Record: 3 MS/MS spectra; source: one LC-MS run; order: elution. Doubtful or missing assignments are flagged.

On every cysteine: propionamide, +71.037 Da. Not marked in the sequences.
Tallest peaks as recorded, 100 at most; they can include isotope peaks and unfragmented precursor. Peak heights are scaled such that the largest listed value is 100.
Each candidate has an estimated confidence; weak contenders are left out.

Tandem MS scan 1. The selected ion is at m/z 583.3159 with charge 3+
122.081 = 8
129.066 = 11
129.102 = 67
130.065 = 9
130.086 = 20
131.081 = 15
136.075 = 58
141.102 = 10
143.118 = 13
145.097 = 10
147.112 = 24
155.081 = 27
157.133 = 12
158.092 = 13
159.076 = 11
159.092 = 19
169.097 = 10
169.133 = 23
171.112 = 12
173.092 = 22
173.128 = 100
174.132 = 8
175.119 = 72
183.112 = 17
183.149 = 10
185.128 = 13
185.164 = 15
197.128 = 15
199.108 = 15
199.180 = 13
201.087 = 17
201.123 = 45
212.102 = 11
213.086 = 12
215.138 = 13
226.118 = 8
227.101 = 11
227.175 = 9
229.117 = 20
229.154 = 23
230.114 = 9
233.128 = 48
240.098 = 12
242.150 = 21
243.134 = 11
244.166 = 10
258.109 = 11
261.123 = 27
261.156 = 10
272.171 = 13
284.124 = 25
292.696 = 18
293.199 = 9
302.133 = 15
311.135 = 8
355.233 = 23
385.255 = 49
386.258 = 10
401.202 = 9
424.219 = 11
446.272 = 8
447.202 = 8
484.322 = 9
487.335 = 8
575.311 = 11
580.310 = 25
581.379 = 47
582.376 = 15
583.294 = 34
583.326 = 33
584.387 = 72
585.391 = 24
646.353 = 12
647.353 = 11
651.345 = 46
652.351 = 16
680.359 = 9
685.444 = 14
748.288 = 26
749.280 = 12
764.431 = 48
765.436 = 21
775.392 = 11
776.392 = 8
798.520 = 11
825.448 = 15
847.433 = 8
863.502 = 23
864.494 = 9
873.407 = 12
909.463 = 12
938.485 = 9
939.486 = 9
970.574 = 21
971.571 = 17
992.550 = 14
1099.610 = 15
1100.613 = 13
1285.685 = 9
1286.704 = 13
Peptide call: TVPYWEGDITPALKR at M+2 (prob. 99%)
PTMs: none; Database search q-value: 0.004; Protein match: phosphoglycerate mutase (2,3-diphosphoglycerate-dependent) (PANT1444_LOCUS13652, A0A7S0EV78)
Matched peaks:
175.119 y1
487.335 y4
292.696 y5(2+)
685.444 y6
798.520 y7
970.574 y9
1099.610 y10
1285.685 y11
201.123 b2
158.092 y1-17
183.112 b2-18
173.128 a2
447.202 PYW internal
748.288 PYWEGD internal
136.075 immonium Y
159.092 immonium W
174.132 a2 13C
293.199 y5(2+) 13C
971.571 y9 13C
1100.613 y10 13C

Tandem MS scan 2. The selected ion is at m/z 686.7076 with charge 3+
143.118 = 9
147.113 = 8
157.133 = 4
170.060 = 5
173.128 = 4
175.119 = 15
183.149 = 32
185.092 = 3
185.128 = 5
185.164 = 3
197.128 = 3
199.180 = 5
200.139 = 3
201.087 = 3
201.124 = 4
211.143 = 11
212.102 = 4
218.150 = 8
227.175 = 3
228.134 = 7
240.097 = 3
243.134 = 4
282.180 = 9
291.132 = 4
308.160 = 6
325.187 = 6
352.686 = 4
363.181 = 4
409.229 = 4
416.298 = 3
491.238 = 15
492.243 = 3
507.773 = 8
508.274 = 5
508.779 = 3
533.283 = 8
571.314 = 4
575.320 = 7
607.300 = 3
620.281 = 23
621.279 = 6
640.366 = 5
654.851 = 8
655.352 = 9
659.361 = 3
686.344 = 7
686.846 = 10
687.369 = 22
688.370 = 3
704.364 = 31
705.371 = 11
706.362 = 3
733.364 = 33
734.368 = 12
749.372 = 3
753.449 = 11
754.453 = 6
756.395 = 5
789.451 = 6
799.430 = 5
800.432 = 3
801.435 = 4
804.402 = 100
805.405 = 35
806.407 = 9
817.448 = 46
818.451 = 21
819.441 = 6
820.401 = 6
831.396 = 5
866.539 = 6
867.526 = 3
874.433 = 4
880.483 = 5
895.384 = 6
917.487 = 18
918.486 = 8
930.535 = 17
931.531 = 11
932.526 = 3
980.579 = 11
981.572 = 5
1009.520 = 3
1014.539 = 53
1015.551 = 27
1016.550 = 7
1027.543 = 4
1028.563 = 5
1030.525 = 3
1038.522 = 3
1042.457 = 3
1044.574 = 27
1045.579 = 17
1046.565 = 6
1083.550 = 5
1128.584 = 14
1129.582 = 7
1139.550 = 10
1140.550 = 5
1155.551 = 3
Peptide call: IK(me)M(ox)TAELINPIAIEQGMR (prob. 80%); alternatively IKM(ox)TAE(me)LINPIAIEQGMR (prob. 5%); alternatively other (prob. 15%)
Too few site-determining ions to place the modification firmly.
Matched peaks for the leading candidate:
175.119 y1
363.181 y3
491.238 y4
620.281 y5
733.364 y6
804.402 y7
917.487 y8
1014.539 y9
507.773 y9(2+)
1128.584 y10
575.320 b5
704.364 b6
352.686 b6(2+)
817.448 b7
409.229 b7(2+)
930.535 b8
1044.574 b9
571.314 b10(2+)
819.441 y15-18(2+)
640.366 b6-64
753.449 b7-64
799.430 b7-18
866.539 b8-64
980.579 b9-64
1027.543 b9-17
789.451 a7
157.133 IA-28 internal
183.149 PI-28 internal
185.128 IA internal
199.180 LI-28 internal
200.139 IN-28 internal
201.087 AE internal
211.143 PI internal
212.102 NP internal
227.175 LI internal
228.134 IN internal
243.134 EL internal
282.180 PIA internal
325.187 INP internal
492.243 y4 13C
508.274 y9(2+) 13C
508.779 y9(2+) 13C2
621.279 y5 13C
705.371 b6 13C
734.368 y6 13C
754.453 b7-64 13C
800.432 b7-18 13C
805.405 y7 13C
806.407 y7 13C2
818.451 b7 13C
918.486 y8 13C
931.531 b8 13C
932.526 b8 13C2
1015.551 y9 13C
1016.550 y9 13C2
1045.579 b9 13C
1129.582 y10 13C

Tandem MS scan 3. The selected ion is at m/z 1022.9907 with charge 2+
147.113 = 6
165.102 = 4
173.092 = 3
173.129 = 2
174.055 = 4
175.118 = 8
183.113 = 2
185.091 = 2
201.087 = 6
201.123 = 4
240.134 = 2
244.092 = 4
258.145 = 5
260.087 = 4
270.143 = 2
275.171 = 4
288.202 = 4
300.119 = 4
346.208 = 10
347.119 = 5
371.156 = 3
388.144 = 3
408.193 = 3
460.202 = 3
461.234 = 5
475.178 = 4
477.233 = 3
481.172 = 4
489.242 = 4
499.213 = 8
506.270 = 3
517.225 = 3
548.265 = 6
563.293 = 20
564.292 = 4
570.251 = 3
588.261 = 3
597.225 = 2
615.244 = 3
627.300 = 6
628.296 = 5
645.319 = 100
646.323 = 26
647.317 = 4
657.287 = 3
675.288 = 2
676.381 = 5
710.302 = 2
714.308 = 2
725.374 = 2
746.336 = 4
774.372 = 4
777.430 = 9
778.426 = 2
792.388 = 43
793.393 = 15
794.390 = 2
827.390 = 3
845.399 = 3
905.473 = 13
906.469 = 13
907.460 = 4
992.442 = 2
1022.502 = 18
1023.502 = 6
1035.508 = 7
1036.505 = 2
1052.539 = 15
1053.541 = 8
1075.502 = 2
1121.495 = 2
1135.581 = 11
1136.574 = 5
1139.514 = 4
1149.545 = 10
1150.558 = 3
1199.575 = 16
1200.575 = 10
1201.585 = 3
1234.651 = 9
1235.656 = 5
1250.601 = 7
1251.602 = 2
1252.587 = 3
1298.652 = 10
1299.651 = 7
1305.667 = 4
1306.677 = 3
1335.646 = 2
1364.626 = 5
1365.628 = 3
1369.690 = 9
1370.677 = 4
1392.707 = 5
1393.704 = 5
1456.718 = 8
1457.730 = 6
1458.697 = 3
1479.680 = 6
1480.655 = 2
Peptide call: LSSGDQSAVM(ox)FLFPSDAQK at M+1 (prob. 99%)
PTMs: oxidation on M10; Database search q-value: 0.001; Protein match: Tic22-like family protein (PANT1444_LOCUS21565, A0A7S0I601)
Matched peaks:
147.113 y1
275.171 y2
346.208 y3
461.234 y4
548.265 y5
645.319 y6
792.388 y7
905.473 y8
1052.539 y9
1199.575 y10
1298.652 y11
1369.690 y12
1456.718 y13
201.123 b2
460.202 b5
588.261 b6
675.288 b7
746.336 b8
845.399 b9
992.442 b10
1139.514 b11
1252.587 b12
258.145 y2-17
774.372 y7-18
1035.508 y9-17
1135.581 y10-64
1234.651 y11-64
1392.707 y13-64
183.113 b2-18
270.143 b3-18
570.251 b6-18
657.287 b7-18
827.390 b9-18
1075.502 b11-64
1121.495 b11-18
1479.680 b14-17
173.129 a2
185.091 PS internal
244.092 DQ internal
260.087 SGD internal
300.119 PSD internal
347.119 SSGD internal
371.156 PSDA internal
388.144 SGDQ internal
408.193 M(ox)FL internal
499.213 PSDAQ internal
646.323 y6 13C
793.393 y7 13C
794.390 y7 13C2
906.469 y8 13C
1036.505 y9-17 13C
1053.541 y9 13C
1136.574 y10-64 13C
1200.575 y10 13C
1201.585 y10 13C2
1235.656 y11-64 13C
1299.651 y11 13C
1393.704 y13-64 13C
1457.730 y13 13C

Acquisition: The sample: method: Q Exactive HF. The proteins had been digested by trypsin. MS/MS fragmentation: HCD.